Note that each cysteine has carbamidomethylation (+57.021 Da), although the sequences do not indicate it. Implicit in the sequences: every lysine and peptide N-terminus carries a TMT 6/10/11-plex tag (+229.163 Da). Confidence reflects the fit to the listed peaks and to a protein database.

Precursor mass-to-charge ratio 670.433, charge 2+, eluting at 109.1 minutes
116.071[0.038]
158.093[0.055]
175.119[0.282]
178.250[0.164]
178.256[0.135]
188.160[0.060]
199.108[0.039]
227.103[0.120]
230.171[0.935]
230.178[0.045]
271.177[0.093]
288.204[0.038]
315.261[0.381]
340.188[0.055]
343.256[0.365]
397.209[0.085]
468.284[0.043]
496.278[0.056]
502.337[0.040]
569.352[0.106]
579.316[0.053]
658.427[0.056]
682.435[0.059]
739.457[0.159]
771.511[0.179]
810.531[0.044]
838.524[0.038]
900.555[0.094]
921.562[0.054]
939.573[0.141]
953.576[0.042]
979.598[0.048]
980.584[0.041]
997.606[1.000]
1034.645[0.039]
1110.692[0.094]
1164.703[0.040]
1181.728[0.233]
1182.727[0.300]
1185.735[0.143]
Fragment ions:
y_9: 997.606
tag ion: 230.171
a_1: 315.261
b_1: 343.256
y_1: 175.119
y_7: 771.511
b_5: 739.457
b_7: 939.573
internal-PE: 227.103
b_3: 569.352
y_8: 900.555
y_2-NH3: 271.177
internal-PELG: 397.209
b_4: 682.435
internal-PELGV: 496.278
y_6: 658.427
internal-PEL: 340.188
y_1-NH3: 158.093
b_7-H2O: 921.562
y_9-H2O: 979.598
a_6: 810.531
y_9-NH3: 980.584
y_4: 502.337
b_8-H2O: 1034.645
internal-PE-CO: 199.108
b_6: 838.524
y_2: 288.204
Best candidate: LPELGVTILR
Confidence in the match: very high, 99%
Elemental formula: C59[13C]4H111N14[15N]O16 | Organism: Desulfitobacterium hafniense | Precursor neutral mass: 1338.851 Da

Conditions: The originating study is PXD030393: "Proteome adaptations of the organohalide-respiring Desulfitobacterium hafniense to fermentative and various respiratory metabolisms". Origin (species): Desulfitobacterium hafniense DCB-2. Cell pellets sonicated, SDS-solubilised, FASP digestion with Lys-C/trypsin, TMT10plex labelling, pooled, OFF-Gel fractionation into 12 fractions; nano RP C18 LC on Orbitrap Fusion Lumos, top-speed DDA with HCD. Conditions of this sample: strain: DCB-2; material: cells; extract: OFF-Gel peptide fraction; fraction: 04. Protein cleavage by trypsin. Acquisition details: instrument Orbitrap Fusion Lumos, fragmentation HCD.